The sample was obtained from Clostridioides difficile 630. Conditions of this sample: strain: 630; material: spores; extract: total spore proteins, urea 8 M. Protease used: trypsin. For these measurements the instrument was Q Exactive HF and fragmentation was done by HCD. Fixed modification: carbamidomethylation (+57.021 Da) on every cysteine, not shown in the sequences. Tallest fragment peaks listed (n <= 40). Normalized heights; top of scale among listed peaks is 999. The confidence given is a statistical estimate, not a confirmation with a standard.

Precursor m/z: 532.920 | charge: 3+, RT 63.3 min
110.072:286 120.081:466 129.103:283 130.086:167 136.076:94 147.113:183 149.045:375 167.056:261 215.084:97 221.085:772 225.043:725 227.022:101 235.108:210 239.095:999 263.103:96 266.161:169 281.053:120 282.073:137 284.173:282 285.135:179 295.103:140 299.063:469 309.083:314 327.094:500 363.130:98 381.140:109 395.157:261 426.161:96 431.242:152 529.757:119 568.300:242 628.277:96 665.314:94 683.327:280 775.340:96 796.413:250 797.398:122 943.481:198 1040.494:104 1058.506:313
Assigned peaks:
| m/z | ion |
|---|---|
| 110.07 | imm(H) |
| 120.08 | imm(F) |
| 129.10 | y1-H2O |
| 130.09 | y1-NH3 |
| 147.11 | y1 |
| 266.16 | y2-H2O |
| 284.17 | y2 |
| 327.09 | int N[-17.0265]DN |
| 426.16 | int N[-17.0265]DNV |
| 431.24 | y3 |
| 529.76 | y8 2+ |
| 568.30 | y4 |
| 665.31 | y5-H2O |
| 683.33 | y5 |
| 796.41 | y6 |
| 943.48 | y7 |
| 1040.49 | y8-H2O |
| 1058.51 | y8 |
Putative peptide: IN[-17.0265]DNVDFLDHFHK
Reliability: 0.35
Other contenders: INDN[-17.0265]VDFLDHFHK (0.35); none of these (0.30)
The doubt is over which residue is modified.